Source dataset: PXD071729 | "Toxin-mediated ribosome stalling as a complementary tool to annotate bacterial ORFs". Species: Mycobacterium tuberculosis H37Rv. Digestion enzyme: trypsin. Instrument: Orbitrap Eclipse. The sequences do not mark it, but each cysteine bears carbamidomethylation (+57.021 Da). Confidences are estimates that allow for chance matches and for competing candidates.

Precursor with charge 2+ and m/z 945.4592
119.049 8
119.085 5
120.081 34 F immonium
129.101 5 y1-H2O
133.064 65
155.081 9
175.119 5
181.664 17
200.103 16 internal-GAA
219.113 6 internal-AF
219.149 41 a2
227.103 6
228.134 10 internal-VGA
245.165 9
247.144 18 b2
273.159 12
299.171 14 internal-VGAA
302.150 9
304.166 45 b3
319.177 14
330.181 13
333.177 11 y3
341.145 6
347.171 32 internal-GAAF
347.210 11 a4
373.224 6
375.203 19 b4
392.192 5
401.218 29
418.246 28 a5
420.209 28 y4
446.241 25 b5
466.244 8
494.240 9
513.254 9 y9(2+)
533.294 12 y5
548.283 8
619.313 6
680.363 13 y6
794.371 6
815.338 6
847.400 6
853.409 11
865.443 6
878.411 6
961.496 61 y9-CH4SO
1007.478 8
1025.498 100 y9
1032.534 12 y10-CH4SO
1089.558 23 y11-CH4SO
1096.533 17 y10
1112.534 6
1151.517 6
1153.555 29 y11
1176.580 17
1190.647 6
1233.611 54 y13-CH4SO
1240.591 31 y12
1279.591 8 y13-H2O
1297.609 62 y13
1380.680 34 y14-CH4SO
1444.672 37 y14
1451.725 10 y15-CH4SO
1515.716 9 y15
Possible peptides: {"FVGAAFGSGAPTM(ox)FLSGEK": "confident"}
Modifications: oxidation on M13
Calculated mass: 1888.9029 Da
Precursor error: +0.5 ppm
Bond coverage: 13 of 18
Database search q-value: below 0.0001
Species: Mycobacterium tuberculosis
Neutral mass: 1888.904 Da
Order taken from the database: F1-V2, P11-M13, G17-K19